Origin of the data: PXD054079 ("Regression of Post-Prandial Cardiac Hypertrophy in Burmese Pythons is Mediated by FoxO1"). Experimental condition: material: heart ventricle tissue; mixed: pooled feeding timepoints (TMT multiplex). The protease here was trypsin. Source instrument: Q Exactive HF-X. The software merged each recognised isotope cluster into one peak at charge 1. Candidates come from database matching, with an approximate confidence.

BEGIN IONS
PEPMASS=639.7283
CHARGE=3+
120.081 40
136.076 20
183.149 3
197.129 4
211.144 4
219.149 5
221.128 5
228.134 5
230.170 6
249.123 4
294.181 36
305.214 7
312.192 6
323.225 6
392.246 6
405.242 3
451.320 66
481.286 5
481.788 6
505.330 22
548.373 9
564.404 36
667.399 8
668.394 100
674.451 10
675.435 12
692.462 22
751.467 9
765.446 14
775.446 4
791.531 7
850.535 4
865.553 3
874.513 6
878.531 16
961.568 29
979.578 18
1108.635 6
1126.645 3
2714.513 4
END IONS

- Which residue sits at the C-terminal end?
  It is lysine (K).

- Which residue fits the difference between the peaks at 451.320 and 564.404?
  The difference is 113.084, which corresponds to leucine or isoleucine (L/I), residue mass 113.084.

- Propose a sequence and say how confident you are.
  #1 [TMTpro]-SIYPLTFVQLK[TMTpro] | 0.99

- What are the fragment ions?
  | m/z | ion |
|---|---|
| 120.081 | imm. F |
| 136.076 | imm. Y |
| 183.149 | int PL-CO |
| 211.144 | int PL |
| 221.128 | int TF-CO |
| 228.134 | int VQ |
| 249.123 | int TF |
| 294.181 | int PLT-H2O |
| 305.214 | tag ion |
| 312.192 | int PLT |
| 392.246 | b1 |
| 451.320 | y1 |
| 505.330 | b2 |
| 564.404 | y2 |
| 668.394 | b3 |
| 674.451 | y3-H2O |
| 675.435 | y3-NH3 |
| 692.462 | y3 |
| 765.446 | b4 |
| 791.531 | y4 |
| 850.535 | a5 |
| 878.531 | b5 |
| 961.568 | b6-H2O |
| 979.578 | b6 |
| 1108.635 | b7-H2O |
| 1126.645 | b7 |

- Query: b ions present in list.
  b1, b2, b3, b4, b5, b6 and b7.

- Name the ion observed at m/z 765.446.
  Ion: b4. m/z: 765.446. Corresponds to the first 4 residues (SIYP), charge 1+.

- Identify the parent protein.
  Beta-galactosidase (GLB1, A0A9F2PMS4), residues 392 to 402.